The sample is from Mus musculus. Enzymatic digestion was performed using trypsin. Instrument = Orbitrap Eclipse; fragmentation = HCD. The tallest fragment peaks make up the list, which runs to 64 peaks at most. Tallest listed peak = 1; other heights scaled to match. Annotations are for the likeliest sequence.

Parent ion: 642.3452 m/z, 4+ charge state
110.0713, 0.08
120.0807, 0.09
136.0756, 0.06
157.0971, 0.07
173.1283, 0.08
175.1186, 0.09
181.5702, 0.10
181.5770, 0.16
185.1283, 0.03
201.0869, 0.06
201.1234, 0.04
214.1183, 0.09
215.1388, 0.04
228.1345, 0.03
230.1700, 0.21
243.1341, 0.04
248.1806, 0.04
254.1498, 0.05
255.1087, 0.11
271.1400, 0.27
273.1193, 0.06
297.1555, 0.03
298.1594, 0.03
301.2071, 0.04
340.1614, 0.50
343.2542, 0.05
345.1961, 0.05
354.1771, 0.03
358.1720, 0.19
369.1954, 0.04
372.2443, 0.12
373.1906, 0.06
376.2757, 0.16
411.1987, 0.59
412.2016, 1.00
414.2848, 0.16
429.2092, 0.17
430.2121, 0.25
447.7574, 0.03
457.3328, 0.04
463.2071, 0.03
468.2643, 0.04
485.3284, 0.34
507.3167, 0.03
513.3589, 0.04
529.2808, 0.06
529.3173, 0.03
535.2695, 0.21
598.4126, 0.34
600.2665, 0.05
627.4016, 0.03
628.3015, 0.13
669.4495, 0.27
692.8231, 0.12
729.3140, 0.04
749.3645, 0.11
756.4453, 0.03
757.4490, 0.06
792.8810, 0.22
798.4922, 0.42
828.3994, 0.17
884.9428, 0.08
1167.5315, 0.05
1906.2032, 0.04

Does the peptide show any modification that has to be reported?
Yes. To be listed: a TMT 6/10/11-plex tag on the N-terminus and carbamidomethylation on C19.

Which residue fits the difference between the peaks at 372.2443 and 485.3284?
gap=113.0841; residue=leucine or isoleucine (L/I); residue mass=113.0841

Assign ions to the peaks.
175.12 [y1+ +R]; 463.21 [y3+ +C(cam)Q]; 600.27 [y4+ +H]; 729.31 [y5+ +E]; 535.27 [y8++ +ALR]; 628.30 [y10++ +AD]; 692.82 [y11++ +E]; 749.36 [y12++ +L]; 792.88 [y13++ +S]; 828.40 [y14++ +A]; 884.94 [y15++ +L]; 301.21 [b1+ +(tmt)-A]; 372.24 [b2+ +A]; 485.33 [b3+ +L]; 598.41 [b4+ +L]; 669.45 [b5+ +A]; 798.49 [b6+ +E]; 1167.53 [y9-NH3+]; 457.33 [a3+]; 110.07 [Imm-H]; 230.17 [cleaved tag]

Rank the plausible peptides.
(tmt)-AALLAELASLEADALREHC(cam)QR 0.99

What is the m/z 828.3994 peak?
Peak at m/z 828.3994, assigned y14++: the last 14 residues (ASLEADALREHCQR), charge 2+.

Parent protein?
UDP-N-acetylhexosamine pyrophosphorylase-like protein 1 (Uap1l1, Q3TW96), residues 32 to 52.